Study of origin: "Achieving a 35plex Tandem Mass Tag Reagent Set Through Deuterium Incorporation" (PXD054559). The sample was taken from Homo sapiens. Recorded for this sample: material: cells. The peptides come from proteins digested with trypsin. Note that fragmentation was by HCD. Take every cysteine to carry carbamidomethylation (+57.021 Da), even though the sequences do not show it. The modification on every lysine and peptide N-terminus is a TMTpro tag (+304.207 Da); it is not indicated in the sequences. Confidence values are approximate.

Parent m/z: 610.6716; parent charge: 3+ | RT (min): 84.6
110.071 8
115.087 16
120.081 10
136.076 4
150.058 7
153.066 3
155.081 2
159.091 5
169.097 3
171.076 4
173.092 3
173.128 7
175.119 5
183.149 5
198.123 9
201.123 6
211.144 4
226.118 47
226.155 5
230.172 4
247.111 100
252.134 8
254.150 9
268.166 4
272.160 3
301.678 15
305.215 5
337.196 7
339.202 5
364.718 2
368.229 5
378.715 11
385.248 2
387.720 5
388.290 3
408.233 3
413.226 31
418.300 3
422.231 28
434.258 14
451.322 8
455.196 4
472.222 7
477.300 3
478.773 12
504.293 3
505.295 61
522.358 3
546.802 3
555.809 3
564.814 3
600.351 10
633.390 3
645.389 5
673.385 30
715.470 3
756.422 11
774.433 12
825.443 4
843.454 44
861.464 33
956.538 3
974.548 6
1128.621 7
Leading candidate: EAPATSIATVLPQPM, confident, 99%
Modifications: only the fixed ones | Elemental formula: C75[13C]7H137N17[15N]2O25S | Monoisotopic mass: 1828.9929 Da | Backbone bonds with an ion: 9 of 14 | Protein match: Protein NEDD1 (NEDD1, Q8NHV4) | Measured neutral mass: 1828.993 Da | Specificity: one end was not made by the enzyme
Matched peaks: 150.058: y1, 247.111: y2, 472.222: y4, 434.258: b1, 505.295: b2, 673.385: b4, 774.433: b5, 861.464: b6, 974.548: b7, 455.196: y4-17, 756.422: b5-18, 843.454: b6-18, 956.538: b7-18, 1128.621: b9-18, 477.300: a2, 645.389: a4, 155.081: AT-18 internal, 169.097: AP internal, 173.092: AT internal, 173.128: SI-28 internal, 183.149: LP-28 internal, 198.123: PQ-28 internal, 201.123: SI internal, 211.144: LP internal, 226.118: PQ internal, 254.150: SIA-18 internal, 272.160: SIA internal, 339.202: LPQ internal, 385.248: IATV internal, 305.215: intact tag